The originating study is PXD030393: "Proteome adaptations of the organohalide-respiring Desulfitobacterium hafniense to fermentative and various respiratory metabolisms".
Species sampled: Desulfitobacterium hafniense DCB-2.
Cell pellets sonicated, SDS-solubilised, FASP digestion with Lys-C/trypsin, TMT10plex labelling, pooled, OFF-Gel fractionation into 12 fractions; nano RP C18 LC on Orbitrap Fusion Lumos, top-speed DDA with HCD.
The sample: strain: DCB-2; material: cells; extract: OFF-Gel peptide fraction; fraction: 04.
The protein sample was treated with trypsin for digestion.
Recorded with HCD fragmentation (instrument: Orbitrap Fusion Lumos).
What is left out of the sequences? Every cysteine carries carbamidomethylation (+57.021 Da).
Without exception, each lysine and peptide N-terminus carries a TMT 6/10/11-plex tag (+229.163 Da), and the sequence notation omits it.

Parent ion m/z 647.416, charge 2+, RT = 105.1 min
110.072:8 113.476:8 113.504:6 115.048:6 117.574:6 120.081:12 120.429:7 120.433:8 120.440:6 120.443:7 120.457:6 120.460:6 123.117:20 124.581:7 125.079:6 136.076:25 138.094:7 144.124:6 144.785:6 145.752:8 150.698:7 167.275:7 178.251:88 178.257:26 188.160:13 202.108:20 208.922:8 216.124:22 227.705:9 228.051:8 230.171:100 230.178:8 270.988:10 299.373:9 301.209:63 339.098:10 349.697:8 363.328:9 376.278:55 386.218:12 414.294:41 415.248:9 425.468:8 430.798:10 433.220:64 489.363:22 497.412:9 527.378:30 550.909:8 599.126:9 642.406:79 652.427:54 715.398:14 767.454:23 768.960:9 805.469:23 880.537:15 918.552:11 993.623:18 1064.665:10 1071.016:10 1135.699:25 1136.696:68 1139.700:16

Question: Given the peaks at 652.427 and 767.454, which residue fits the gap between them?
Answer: The gap is 115.027, which matches asparagine (N) with deamidation, residue mass 115.027.

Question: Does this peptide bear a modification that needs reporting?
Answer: Yes. Mods: deamidation on N4.

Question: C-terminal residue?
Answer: K, lysine.

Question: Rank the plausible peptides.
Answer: ALLN[+0.9840]YLK (99%)

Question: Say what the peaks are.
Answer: 376.278 [y1]; 489.363 [y2]; 652.427 [y3]; 767.454 [y4]; 880.537 [y5]; 993.623 [y6]; 301.209 [b1]; 414.294 [b2]; 527.378 [b3]; 642.406 [b4]; 805.469 [b5]; 918.552 [b6]; 136.076 [imm. Y]; 230.171 [cleaved tag]

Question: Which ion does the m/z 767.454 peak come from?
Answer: Peak at m/z 767.454, assigned y4: the last 4 residues (NYLK), charge 1+.